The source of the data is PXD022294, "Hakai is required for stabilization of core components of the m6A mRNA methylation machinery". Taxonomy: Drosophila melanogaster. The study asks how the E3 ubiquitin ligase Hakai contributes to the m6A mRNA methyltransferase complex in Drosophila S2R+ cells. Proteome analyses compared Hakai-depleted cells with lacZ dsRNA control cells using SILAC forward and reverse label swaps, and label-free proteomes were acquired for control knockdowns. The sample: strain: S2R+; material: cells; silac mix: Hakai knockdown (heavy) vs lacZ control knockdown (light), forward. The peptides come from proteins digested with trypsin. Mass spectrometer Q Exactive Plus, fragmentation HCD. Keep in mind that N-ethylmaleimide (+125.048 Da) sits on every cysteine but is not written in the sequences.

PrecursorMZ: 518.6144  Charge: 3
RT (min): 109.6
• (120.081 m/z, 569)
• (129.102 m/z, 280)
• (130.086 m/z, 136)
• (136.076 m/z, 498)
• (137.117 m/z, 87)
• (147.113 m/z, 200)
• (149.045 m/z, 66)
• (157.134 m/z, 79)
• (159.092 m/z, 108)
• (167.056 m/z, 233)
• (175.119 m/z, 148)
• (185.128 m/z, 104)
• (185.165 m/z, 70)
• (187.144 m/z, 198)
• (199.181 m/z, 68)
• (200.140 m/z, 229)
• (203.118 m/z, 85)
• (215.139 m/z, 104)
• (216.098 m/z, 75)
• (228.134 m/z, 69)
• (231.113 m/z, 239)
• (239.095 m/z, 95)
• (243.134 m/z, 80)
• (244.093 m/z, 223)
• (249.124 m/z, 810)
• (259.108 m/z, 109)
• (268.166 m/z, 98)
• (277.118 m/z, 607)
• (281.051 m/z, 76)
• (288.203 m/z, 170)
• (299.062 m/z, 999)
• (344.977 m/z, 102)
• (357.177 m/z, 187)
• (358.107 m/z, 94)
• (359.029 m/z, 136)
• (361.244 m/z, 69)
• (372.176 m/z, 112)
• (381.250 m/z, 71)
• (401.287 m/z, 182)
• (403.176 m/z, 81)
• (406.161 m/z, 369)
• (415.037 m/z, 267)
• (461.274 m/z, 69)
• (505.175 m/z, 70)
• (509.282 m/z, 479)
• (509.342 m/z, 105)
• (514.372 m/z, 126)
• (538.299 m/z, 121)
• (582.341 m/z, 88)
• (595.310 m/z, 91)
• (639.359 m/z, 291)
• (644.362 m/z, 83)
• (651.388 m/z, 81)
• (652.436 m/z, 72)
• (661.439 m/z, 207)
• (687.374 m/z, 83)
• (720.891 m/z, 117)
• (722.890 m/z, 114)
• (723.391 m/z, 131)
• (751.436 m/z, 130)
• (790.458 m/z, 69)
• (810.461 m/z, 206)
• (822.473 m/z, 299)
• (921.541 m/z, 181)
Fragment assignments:
y1: 147.113
y3: 361.244
y6: 751.436
y7: 822.473
y8: 921.541
y8^2+: 461.274
y10^2+: 582.341
y11^2+: 639.359
y12^2+: 720.891
b2: 277.118
y1-18: 129.102
y1-17: 130.086
b2-18: 259.108
a2: 249.124
internal NEL: 357.177
imm. F: 120.081
imm. Y: 136.076
Sequence: [Acetyl]-AYNELVAFKDTIK
Assignment confidence: 70%
Measured neutral mass: 1552.821 Da